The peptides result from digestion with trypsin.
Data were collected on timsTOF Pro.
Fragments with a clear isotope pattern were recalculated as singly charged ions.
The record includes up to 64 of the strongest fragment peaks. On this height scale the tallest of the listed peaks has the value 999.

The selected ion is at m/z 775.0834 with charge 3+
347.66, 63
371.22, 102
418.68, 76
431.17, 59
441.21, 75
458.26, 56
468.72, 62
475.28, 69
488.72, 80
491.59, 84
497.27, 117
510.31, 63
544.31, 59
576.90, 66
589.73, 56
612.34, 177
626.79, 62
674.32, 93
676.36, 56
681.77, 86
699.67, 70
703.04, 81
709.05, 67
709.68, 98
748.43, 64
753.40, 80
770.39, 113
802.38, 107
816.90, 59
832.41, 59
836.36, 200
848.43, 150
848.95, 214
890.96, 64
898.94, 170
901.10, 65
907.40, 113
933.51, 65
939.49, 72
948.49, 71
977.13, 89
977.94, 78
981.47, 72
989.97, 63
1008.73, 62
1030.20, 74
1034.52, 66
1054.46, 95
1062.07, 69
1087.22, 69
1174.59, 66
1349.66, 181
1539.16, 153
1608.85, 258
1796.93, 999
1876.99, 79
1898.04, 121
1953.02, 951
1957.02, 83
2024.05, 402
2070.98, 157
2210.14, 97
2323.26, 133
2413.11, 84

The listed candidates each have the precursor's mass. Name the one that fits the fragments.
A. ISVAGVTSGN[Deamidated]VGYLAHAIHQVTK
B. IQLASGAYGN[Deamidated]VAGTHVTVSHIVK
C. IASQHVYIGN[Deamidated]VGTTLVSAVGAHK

Pick A, ISVAGVTSGN[Deamidated]VGYLAHAIHQVTK.

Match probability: 90%
Peak labels: 475.28 y4, 612.34 y5, 933.51 y8, 1608.85 y15, 848.43 y16(2+), 1796.93 y17, 948.49 y18(2+), 1953.02 y19, 2024.05 y20, 1062.07 y21(2+), 2210.14 y22, 458.26 y4-NH3, 939.49 y18-H2O(2+)